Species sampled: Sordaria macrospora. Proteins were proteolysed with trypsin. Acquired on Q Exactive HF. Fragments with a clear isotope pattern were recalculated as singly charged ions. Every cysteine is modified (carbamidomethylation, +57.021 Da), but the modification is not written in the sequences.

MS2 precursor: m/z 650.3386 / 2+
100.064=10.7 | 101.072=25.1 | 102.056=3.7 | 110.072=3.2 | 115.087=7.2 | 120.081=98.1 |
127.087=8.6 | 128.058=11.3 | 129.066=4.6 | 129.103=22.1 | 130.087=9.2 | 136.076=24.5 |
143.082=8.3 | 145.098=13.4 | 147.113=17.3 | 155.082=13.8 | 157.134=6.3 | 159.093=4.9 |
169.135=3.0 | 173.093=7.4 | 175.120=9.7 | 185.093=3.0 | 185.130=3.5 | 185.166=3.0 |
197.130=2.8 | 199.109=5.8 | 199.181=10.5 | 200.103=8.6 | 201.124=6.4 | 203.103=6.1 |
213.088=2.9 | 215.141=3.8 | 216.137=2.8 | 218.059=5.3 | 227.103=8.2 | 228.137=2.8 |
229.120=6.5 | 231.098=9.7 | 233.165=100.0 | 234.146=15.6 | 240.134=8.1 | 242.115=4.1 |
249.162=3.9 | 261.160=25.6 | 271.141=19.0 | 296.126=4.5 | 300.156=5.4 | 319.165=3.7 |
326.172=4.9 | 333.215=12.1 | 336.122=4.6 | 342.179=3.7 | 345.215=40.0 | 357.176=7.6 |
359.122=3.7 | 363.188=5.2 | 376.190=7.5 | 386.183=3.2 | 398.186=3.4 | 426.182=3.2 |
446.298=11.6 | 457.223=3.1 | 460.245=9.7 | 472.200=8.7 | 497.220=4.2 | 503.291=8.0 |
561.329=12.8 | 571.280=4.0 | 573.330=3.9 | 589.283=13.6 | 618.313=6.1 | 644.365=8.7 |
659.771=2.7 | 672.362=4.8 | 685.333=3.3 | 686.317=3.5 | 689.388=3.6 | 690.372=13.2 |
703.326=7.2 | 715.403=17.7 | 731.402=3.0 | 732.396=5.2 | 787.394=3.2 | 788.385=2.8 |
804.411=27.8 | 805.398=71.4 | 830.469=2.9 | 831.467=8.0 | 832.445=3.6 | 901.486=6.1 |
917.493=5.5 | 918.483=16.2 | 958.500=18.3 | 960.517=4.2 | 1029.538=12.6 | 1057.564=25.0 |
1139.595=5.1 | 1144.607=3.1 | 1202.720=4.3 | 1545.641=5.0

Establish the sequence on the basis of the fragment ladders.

Precursor at m/z 650.3386 and 2+, hence neutral mass 1298.663 Da.

Take water plus a proton (19.018) as the start and read the y series from the C-terminus:
y1 147.113: +128.095 = K
y3 345.215: +198.102 = a gap consistent with P + T
y4 460.245: +115.030 = D
y5 573.330: +113.085 = L/I
y6 644.365: +71.035 = A
y7 715.403: +71.038 = A
y8 901.486: +186.083 = W
y9 958.500: +57.014 = G
y10 1029.538: +71.038 = A
Subtracting the last y ion from MH+: 270.13 = a gap consistent with N + R

Stepping through the b ions from the N-terminus, beginning from a proton (1.007):
b2 143.082: +142.075 = tentatively A + A
b3 271.141: +128.059 = Q
b4 342.179: +71.038 = A

Reading, N- to C-terminus: [142.075 Da]QAGWAALD[198.102 Da]K (unresolved stretches are given as masses). L stands for leucine or isoleucine, which have the same mass.

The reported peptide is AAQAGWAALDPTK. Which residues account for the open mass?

142.075: AA, 142.074 by calculation
198.102: PT, 198.100 by calculation
Peptide mass: 1298.662 Da (calculated).

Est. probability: 0.99
Assigned peaks: 101.072 -> Q immonium, 115.087 -> a2+, 129.103 -> y1-H2O+, 130.087 -> y1-NH3+, 143.082 -> b2+, 147.113 -> y1+, 159.093 -> W immonium, 271.141 -> b3+, 342.179 -> b4+, 345.215 -> y3+, 460.245 -> y4+, 573.330 -> y5+, 644.365 -> y6+, 715.403 -> y7+, 901.486 -> y8+, 958.500 -> y9+, 1029.538 -> y10+, 1139.595 -> y11-H2O+